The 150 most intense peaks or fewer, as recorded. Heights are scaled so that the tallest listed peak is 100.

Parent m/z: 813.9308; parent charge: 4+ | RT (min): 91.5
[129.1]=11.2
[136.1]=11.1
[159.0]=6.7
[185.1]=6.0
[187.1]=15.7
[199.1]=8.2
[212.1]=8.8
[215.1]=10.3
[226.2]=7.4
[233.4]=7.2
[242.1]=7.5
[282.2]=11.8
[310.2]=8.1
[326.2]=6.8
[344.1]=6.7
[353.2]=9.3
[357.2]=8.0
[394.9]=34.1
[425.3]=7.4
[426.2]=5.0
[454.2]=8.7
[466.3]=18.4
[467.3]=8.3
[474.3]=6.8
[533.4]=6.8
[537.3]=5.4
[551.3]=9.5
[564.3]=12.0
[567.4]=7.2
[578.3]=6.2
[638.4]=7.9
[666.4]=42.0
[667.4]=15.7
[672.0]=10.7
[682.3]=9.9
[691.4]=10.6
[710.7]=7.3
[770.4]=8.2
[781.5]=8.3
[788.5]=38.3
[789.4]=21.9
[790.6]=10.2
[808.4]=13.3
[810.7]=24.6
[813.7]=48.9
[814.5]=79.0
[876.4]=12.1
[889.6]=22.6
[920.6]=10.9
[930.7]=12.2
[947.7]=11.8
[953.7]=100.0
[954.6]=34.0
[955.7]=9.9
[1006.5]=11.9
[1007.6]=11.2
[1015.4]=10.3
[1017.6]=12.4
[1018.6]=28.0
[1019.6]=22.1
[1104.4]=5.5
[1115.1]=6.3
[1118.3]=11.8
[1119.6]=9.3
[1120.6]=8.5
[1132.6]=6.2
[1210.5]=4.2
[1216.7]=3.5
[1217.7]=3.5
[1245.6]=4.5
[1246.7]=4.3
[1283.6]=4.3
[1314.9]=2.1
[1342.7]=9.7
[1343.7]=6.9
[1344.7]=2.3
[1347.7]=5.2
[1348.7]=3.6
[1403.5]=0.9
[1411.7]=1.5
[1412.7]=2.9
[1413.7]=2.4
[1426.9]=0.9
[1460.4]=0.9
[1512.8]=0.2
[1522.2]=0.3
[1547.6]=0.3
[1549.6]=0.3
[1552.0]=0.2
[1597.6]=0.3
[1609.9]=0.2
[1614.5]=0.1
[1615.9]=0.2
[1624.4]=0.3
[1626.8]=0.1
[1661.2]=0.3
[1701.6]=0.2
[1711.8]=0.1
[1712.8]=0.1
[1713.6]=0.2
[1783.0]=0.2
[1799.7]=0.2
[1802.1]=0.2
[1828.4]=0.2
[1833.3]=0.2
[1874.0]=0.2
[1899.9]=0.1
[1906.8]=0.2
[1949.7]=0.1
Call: LQDPLVPIAAPTMPPSGPQPNLETPPQPPPR, 0.99
Mods: none
Formula: C147H234N38O43S
Share of listed intensity explained: 44%
Neutral mass: 3251.694 Da
Residues the ladder does not order: L1-Q2, P7-I8, A10-T12, P14-P18, P20-E23, P26-Q27, P29-R31
Marked peaks: {"185.1": "y3(2+) +PPR", "466.3": "y4 +P", "691.4": "y6 +PQ", "788.5": "y7 +P", "394.9": "y7(2+)", "889.6": "y8 +T", "1342.7": "y12", "672.0": "y12(2+)", "953.7": "y18(2+)", "242.1": "b2 +LQ", "357.2": "b3 +D", "454.2": "b4 +P", "567.4": "b5 +L", "666.4": "b6 +V", "876.4": "b8 +PI", "947.7": "b9 +A", "474.3": "b9(2+)", "1216.7": "b12 +APT", "1347.7": "b13 +M", "1783.0": "b18", "770.4": "y7-H2O", "930.7": "b9-NH3", "638.4": "a6", "1018.6": "y9 or b10", "1118.3": "b22(2+) or y21(2+)", "667.4": "b6 M+1", "789.4": "y7 M+1", "1348.7": "b13 M+1"}

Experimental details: The sample analysed here came from Mus musculus. Conditions of this sample: strain: TX1072 female embryonic stem cell line or derived clone; material: embryonic stem cell nuclear extract; extract: anti-FLAG immunoprecipitation, on-bead digest. The enzyme used for digestion was trypsin. Acquisition: HCD on Orbitrap Fusion. Fragments were measured at unit resolution, so match them within 0.5 m/z.